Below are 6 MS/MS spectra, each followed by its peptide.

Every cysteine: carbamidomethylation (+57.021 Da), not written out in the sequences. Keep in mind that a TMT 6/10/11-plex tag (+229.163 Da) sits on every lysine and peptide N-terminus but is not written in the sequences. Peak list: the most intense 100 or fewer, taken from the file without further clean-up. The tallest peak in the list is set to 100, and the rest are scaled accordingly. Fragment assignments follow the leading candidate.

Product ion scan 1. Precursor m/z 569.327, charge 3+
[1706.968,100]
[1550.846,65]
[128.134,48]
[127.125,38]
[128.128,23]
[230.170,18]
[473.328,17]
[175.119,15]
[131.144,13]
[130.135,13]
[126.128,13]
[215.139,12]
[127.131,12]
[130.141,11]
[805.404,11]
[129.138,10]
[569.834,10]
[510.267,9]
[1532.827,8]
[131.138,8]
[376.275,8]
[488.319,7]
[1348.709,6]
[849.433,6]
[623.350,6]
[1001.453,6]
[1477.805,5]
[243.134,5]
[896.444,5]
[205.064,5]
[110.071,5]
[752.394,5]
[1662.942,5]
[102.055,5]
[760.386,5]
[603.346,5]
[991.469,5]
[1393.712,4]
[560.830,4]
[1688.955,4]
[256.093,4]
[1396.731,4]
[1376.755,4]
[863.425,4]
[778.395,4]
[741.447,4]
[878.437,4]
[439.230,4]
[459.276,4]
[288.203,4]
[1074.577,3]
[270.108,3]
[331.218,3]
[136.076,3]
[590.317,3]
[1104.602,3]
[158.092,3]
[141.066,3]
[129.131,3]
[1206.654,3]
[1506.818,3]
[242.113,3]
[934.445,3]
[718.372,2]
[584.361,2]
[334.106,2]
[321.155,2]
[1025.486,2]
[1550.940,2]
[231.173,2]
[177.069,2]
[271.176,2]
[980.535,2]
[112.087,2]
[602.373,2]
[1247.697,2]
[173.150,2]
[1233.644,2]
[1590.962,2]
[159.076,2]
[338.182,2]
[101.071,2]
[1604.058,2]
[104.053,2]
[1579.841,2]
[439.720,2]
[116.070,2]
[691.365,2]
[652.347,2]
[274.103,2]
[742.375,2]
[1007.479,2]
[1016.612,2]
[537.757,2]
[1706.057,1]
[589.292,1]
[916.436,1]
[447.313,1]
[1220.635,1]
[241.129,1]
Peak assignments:
101.071	Imm-Q
102.055	Imm-E
104.053	Imm-M
112.087	Imm-R-NH3
126.128	tag reporter
127.125	tag reporter
127.131	tag reporter
128.128	tag reporter
128.134	tag reporter
129.131	tag reporter
129.138	tag reporter
130.135	tag reporter
130.141	tag reporter
131.138	tag reporter
131.144	tag reporter
230.170	cleaved tag
231.173	cleaved tag isotope
331.218	b1
376.275	y1
459.276	b2
473.328	y2
584.361	y3-H2O
590.317	b3
602.373	y3
691.365	b4
741.447	y4-NH3
760.386	b5-H2O
778.395	b5
849.433	b6
1104.602	b8
1233.644	b9
1247.697	y9
Candidate peptides: {"TQMTSAVREPK": "90%"}
Modifications: only the fixed ones
Chemical formula: C67[13C]8H130N18[15N]2O22S
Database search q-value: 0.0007
Residues the ladder does not order: V7-R8

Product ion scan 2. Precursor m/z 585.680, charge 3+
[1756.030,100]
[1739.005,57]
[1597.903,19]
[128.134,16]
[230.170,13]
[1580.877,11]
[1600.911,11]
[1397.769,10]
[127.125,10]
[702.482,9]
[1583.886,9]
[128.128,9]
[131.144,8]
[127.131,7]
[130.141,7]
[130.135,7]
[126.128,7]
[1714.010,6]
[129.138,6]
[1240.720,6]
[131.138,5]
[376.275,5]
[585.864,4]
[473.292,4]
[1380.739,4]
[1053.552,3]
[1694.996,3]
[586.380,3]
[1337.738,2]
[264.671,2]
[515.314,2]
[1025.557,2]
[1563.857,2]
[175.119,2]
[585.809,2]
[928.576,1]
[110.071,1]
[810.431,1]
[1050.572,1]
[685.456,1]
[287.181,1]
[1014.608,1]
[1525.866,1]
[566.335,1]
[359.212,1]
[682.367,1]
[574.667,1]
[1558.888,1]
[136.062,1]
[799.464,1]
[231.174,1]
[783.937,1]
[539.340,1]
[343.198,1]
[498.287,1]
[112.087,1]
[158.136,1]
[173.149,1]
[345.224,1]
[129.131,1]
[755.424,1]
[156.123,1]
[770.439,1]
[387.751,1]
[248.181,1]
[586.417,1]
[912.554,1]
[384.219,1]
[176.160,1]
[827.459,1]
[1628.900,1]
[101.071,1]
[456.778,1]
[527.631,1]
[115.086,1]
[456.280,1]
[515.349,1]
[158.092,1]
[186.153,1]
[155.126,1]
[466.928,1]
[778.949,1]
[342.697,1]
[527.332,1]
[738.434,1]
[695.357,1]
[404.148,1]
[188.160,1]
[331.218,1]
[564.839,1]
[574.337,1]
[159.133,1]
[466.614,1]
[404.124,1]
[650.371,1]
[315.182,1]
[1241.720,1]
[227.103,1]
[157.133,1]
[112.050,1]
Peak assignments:
101.071	Imm-Q
112.087	Imm-R-NH3
126.128	tag reporter
127.125	tag reporter
127.131	tag reporter
128.128	tag reporter
128.134	tag reporter
129.131	tag reporter
129.138	tag reporter
130.135	tag reporter
130.141	tag reporter
131.138	tag reporter
131.144	tag reporter
230.170	cleaved tag
231.174	cleaved tag isotope
331.218	a1
359.212	b1
376.275	y1
456.280	y6-NH3^2
456.778	y6-NH3^2 isotope
498.287	b2-NH3
515.314	b2
515.349	y2-NH3
682.367	b4-NH3
685.456	y4-NH3
702.482	y4
799.464	a5
810.431	b5-NH3
827.459	b5
928.576	y6
1025.557	a7
1053.552	b7
1240.720	y9
1241.720	y9 isotope
Candidate peptides: {"ERPSQPEGLRK": "90%"}
Modifications: only the fixed ones
Chemical formula: C70[13C]8H133N21[15N]2O22
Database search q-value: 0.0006
Residues the ladder does not order: P3-Q5, P6-E7, G8-R10

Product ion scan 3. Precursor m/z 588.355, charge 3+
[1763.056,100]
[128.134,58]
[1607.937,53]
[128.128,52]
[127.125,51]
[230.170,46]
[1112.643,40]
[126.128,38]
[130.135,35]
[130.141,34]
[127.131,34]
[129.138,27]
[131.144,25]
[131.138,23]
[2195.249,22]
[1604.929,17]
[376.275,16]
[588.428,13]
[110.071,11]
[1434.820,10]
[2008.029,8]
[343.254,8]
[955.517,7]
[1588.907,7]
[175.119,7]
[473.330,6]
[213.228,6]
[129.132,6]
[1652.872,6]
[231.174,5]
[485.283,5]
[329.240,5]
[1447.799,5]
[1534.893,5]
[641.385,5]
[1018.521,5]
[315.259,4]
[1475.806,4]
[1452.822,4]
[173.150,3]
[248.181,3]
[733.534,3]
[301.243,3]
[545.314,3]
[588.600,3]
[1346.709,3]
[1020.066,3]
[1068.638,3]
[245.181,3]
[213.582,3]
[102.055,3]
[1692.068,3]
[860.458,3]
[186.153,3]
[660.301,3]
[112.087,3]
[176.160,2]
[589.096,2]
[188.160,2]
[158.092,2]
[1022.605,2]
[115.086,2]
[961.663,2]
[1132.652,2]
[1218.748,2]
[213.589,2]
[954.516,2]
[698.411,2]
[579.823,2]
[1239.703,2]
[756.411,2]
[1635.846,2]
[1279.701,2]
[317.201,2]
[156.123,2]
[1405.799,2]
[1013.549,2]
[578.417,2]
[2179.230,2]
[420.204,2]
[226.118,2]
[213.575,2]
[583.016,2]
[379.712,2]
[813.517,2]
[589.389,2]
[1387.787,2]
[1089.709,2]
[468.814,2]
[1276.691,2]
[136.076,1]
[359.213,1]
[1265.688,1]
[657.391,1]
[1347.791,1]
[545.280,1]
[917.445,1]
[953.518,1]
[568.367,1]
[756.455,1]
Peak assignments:
102.055	Imm-E
126.128	tag reporter
127.125	tag reporter
127.131	tag reporter
128.128	tag reporter
128.134	tag reporter
129.132	tag reporter
129.138	tag reporter
130.135	tag reporter
130.141	tag reporter
131.138	tag reporter
131.144	tag reporter
230.170	cleaved tag
231.174	cleaved tag isotope
301.243	a1
329.240	b1
376.275	y1
545.314	b3
733.534	y2
917.445	b6
1089.709	y5
1218.748	y6
1347.791	y7
1387.787	b8
1434.820	y8
1763.056	parent
Candidate peptides: {"VSEEENLKK": "90%"}
Modifications: only the fixed ones
Chemical formula: C69[13C]12H138N15[15N]3O24
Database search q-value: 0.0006
Residues the ladder does not order: E5-N6

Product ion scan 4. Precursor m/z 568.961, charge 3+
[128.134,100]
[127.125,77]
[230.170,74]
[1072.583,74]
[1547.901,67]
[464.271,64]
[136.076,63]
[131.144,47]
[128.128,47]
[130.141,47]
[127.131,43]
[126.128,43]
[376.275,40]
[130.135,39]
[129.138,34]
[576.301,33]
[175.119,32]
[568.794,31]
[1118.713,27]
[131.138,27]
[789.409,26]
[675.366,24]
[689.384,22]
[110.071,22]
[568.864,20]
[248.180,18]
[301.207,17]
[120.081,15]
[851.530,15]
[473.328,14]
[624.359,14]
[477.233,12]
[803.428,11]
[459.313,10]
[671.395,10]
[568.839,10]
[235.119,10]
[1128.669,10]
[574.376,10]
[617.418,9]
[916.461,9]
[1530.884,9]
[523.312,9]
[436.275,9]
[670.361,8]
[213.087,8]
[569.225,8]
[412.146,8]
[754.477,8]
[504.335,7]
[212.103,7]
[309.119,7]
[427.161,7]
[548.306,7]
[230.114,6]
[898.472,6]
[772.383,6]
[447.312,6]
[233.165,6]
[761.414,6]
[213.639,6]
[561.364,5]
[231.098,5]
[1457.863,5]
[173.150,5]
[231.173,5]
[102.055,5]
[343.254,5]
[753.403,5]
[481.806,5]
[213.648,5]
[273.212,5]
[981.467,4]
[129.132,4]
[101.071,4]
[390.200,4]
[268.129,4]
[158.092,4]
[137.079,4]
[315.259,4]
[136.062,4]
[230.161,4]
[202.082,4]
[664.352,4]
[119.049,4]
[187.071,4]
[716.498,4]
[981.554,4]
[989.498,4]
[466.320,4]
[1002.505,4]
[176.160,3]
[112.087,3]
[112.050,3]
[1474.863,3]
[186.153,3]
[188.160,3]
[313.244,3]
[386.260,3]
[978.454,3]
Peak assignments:
102.055	Imm-E
126.128	tag reporter
127.125	tag reporter
127.131	tag reporter
128.128	tag reporter
128.134	tag reporter
129.132	tag reporter
129.138	tag reporter
130.135	tag reporter
130.141	tag reporter
131.138	tag reporter
131.144	tag reporter
136.076	Imm-Y
137.079	Imm-Y isotope
230.170	cleaved tag
231.173	cleaved tag isotope
273.212	a1
301.207	b1
376.275	y1
436.275	a2
459.313	y2-CH4SO
464.271	b2
523.312	y2
624.359	y3
675.366	b4
753.403	y4
761.414	a5
772.383	b5-NH3
789.409	b5
916.461	y5
Candidate peptides: {"AYPNNYETM(ox)K": "99%"}
Modifications: oxidation on M9
Chemical formula: C70[13C]8H119N15[15N]2O23S
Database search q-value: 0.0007
Residues the ladder does not order: P3-N4

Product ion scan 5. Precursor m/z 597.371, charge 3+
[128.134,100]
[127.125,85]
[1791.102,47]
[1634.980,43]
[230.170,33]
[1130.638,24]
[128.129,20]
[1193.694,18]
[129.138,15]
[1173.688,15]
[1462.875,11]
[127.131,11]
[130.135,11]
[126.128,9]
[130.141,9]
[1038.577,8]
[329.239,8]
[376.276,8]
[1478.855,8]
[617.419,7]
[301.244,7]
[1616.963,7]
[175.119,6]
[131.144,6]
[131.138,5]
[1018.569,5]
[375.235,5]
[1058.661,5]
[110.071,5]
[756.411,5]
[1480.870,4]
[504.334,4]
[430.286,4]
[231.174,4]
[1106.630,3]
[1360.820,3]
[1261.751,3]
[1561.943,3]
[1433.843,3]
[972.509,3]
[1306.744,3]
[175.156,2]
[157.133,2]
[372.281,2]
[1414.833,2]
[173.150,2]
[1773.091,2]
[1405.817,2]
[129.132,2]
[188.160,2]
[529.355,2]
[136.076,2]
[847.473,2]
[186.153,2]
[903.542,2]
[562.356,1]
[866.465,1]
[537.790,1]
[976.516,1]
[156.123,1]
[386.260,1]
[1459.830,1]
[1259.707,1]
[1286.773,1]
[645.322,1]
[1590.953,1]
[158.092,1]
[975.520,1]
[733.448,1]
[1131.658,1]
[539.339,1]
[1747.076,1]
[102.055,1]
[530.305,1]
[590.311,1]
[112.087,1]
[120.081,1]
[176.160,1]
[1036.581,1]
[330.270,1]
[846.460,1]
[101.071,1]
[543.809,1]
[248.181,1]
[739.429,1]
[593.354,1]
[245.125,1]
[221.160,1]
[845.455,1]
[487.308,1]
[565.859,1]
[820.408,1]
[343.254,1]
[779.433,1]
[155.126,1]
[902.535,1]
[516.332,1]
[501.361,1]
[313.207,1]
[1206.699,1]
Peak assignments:
101.071	Imm-Q
126.128	tag reporter
127.125	tag reporter
127.131	tag reporter
128.129	tag reporter
128.134	tag reporter
129.132	tag reporter
129.138	tag reporter
130.135	tag reporter
130.141	tag reporter
131.138	tag reporter
131.144	tag reporter
230.170	cleaved tag
231.174	cleaved tag isotope
301.244	a1
329.239	b1
376.276	y1
430.286	b2
487.308	y2-NH3
501.361	a3
504.334	y2
529.355	b3
617.419	y3
847.473	y5
1058.661	b6
1173.688	b7
1261.751	y7
1286.773	b8
1360.820	y8
1414.833	b9
Candidate peptides: {"VTVGKDDIQK": "99%"}
Modifications: only the fixed ones
Chemical formula: C71[13C]12H143N16[15N]3O23
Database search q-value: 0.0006
Residues the ladder does not order: G4-K5

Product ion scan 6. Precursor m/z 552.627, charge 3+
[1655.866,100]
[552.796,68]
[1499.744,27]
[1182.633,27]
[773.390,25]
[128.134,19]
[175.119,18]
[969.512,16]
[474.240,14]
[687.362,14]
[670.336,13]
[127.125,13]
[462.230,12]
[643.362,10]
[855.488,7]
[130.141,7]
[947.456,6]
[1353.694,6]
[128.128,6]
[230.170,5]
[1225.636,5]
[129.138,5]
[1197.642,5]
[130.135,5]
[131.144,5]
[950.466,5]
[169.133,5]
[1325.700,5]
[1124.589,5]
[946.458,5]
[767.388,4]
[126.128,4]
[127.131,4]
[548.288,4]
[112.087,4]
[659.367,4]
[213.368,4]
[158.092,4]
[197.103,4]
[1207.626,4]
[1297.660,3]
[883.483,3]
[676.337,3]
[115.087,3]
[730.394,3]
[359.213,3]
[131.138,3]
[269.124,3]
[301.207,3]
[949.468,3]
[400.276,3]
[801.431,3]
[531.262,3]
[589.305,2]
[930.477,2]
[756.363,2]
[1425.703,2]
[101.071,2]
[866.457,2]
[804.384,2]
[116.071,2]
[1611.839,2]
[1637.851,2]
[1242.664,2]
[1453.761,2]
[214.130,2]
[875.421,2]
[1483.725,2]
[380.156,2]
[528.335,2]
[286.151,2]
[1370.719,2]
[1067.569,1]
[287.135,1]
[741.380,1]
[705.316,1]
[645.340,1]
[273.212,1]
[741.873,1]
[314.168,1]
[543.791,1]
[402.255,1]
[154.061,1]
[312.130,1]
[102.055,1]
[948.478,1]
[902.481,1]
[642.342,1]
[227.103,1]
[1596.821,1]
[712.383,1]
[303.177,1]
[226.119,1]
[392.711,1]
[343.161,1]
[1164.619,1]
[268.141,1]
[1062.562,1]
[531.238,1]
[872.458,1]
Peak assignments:
101.071	Imm-Q
102.055	Imm-E
112.087	Imm-R-NH3
126.128	tag reporter
127.125	tag reporter
127.131	tag reporter
128.128	tag reporter
128.134	tag reporter
129.138	tag reporter
130.135	tag reporter
130.141	tag reporter
131.138	tag reporter
131.144	tag reporter
158.092	y1-NH3
175.119	y1
230.170	cleaved tag
269.124	int(GTQ-H2O)
286.151	y2-NH3
287.135	int(GTQ)
303.177	y2
343.161	int(PSGT)
359.213	b1
392.711	b5^2
474.240	b2
531.262	b3
589.305	y5
659.367	a4
670.336	b4-NH3
676.337	y6
687.362	b4
741.380	b12^2
756.363	y7-NH3
767.388	b5-NH3
773.390	y7
855.488	a6
866.457	b6-NH3
872.458	y8
883.483	b6
969.512	y9
1067.569	b8
1124.589	b9
1164.619	y11-H2O
1182.633	y11
1197.642	a10
1207.626	b10-H2O
1225.636	b10
1297.660	y12
1325.700	a11
1353.694	b11
1655.866	parent
Candidate peptides: {"EDGRPVPSGTQQR": "99%"}
Modifications: only the fixed ones
Chemical formula: C65[13C]4H115N22[15N]O24
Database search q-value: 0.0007
Residues the ladder does not order: none

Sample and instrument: Biological source: Homo sapiens. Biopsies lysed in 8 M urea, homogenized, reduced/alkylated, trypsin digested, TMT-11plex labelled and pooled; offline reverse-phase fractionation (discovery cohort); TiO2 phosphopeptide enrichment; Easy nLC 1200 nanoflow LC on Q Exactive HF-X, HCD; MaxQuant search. The sample was digested using trypsin. Instrument = Q Exactive HF-X. These are deconvoluted peaks, so an ion of higher charge, the precursor included, can appear at its 1+ m/z.